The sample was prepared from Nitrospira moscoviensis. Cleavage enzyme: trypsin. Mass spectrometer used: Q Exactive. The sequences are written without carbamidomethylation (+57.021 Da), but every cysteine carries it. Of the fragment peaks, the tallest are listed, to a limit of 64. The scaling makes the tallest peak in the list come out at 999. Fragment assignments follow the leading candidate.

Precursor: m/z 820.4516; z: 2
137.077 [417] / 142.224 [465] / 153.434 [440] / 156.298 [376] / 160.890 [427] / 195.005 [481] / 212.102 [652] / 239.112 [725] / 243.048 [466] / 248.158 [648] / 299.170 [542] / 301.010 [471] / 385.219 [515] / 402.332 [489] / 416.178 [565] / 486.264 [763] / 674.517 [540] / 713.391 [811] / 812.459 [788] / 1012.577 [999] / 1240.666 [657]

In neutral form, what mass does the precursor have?
Using (m/z − 1.00728) × 2, the mass is 1638.889 Da.

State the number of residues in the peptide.
Peptide length = 15 residues.

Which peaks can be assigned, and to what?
[(248.16, "y2 +TK"), (385.22, "y3 +H"), (486.26, "y4 +T"), (713.39, "y6 +NI"), (812.46, "y7 +V"), (1012.58, "y9 +SL"), (1240.67, "y11 +DL"), (299.17, "b3 +VAQ"), (239.11, "int TH"), (416.18, "int AQTD")]

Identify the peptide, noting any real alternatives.
VAQTDLSLVNITHTK
Conf.: 0.99
Alternative assignments: none close

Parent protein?
Putative thiol peroxidase (Modular protein) (NITMOv2_1093, A0A0K2G9J1), residues 77 to 91.